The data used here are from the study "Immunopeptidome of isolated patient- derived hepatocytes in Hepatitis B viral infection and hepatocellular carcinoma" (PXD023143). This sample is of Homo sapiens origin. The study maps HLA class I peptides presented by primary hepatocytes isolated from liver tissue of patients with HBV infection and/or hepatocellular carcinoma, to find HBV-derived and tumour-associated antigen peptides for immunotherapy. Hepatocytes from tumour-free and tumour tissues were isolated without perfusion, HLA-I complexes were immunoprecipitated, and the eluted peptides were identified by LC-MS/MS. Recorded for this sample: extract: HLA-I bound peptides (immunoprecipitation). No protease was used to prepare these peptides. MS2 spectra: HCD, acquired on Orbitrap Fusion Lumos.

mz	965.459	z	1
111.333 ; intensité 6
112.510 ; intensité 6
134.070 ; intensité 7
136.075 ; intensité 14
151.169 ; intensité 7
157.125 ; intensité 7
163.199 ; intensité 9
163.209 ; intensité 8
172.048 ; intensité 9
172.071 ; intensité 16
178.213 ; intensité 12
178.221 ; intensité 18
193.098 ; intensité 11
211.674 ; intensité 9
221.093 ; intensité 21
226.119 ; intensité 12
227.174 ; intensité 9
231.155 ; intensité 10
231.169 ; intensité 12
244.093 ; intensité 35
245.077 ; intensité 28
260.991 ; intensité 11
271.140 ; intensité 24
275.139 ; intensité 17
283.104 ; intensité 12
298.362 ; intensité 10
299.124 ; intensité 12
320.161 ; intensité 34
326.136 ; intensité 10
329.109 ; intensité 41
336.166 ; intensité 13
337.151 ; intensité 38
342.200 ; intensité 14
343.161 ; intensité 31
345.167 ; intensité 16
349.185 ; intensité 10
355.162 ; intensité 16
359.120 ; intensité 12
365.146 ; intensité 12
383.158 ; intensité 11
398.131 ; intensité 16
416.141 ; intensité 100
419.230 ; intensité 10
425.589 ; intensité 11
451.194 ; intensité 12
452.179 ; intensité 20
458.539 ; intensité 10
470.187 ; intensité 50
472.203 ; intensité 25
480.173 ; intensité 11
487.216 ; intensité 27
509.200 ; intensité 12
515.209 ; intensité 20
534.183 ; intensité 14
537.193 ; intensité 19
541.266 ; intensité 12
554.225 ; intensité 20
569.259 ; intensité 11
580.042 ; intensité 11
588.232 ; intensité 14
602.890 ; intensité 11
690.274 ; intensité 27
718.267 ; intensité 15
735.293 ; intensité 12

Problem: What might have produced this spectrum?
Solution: DENGVGYVL
P(correct): 99%
Runners-up: none close

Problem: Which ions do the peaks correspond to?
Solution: 136.075 imm Y, 231.169 y2, 245.077 b2, 271.140 NGV internal, 320.161 VGY internal, 359.120 b3, 398.131 b4-H2O, 416.141 b4, 419.230 VGYV internal, 487.216 a5, 515.209 b5, 554.225 b6-H2O, 718.267 b7-NH3, 735.293 b7

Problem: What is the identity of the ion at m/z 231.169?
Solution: At m/z 231.169: y2, corresponding to the last 2 residues (VL), charge 1+.

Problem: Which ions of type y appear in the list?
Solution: y2.

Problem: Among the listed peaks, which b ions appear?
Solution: b2, b3, b4, b5 and b7.